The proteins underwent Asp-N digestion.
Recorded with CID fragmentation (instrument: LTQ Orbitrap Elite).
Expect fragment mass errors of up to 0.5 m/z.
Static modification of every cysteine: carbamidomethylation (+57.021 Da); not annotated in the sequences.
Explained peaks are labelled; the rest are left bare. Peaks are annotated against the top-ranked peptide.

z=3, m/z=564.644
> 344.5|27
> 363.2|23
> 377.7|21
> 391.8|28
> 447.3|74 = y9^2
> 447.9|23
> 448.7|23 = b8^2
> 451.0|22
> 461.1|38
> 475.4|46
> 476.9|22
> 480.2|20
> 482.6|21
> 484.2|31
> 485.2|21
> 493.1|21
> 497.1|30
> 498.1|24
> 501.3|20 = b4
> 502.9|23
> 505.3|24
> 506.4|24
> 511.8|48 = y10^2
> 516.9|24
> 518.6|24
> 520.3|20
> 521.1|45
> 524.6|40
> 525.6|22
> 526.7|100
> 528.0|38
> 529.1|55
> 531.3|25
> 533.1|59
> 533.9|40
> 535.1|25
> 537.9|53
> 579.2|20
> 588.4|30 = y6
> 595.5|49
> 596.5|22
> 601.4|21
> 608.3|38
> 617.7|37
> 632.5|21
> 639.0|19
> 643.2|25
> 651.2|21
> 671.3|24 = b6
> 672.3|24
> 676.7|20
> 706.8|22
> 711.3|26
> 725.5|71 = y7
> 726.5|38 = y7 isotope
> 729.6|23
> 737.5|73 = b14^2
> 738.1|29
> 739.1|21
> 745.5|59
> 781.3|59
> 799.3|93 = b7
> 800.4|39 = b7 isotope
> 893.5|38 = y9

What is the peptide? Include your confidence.
1) DTQRLGQPAHKAGLSL	99%

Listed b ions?
b4, b6, b7, b8 and b14.

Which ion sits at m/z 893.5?
The peak at m/z 893.5 is assigned to y9, which represents the last 9 residues (PAHKAGLSL), charge 1+.